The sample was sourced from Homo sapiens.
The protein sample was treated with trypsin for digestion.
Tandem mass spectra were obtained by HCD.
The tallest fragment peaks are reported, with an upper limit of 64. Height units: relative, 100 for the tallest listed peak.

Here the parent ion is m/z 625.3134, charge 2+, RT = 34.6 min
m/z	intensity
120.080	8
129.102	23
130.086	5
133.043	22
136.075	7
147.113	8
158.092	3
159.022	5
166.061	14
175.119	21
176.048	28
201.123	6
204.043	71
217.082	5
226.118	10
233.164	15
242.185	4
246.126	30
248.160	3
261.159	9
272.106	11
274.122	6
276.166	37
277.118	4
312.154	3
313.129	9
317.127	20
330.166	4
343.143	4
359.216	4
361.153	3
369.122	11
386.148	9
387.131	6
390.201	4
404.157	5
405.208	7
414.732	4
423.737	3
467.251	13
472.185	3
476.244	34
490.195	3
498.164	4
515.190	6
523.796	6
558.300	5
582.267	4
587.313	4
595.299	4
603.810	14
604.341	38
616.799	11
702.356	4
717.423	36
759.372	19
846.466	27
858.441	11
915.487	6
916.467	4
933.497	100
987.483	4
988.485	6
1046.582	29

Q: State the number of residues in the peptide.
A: Residues: 10.

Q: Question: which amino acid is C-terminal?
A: Arginine (R)

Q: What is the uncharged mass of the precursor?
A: 1248.612 Da, calculated as (m/z − 1.00728) × 2.

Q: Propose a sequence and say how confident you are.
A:
- (carb)-C(cam)ISELKAETR | confident

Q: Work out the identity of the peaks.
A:
133.043  immonium C(cam)
158.092  y1-NH3
175.119  y1
176.048  a1
201.123  internal IS
204.043  b1
217.082  internal SE
242.185  internal LK
276.166  y2
312.154  internal ISE-H2O
317.127  b2
330.166  internal ISE
359.216  y6^2
386.148  b3-H2O
404.157  b3
405.208  y3
414.732  y7-H2O^2
423.737  y7^2
467.251  y8^2
476.244  y4
515.190  b4-H2O
523.796  y9^2
587.313  y5-NH3
604.341  y5
616.799  precursor-NH3^2
717.423  y6
846.466  y7
915.487  y8-H2O
916.467  y8-NH3
933.497  y8
1046.582  y9

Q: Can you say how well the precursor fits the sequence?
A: Computed m/z 625.3139, giving -0.8 ppm error.

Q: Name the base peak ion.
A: At m/z 933.497 the ion is y8, which denotes the last 8 residues (SELKAETR), charge 1+.

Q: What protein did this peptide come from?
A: Nuclear mitotic apparatus protein 1 (NUMA1, Q14980), residues 735 to 744.

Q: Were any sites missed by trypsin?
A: The missed-cleavage count is 1, with no cut after K6.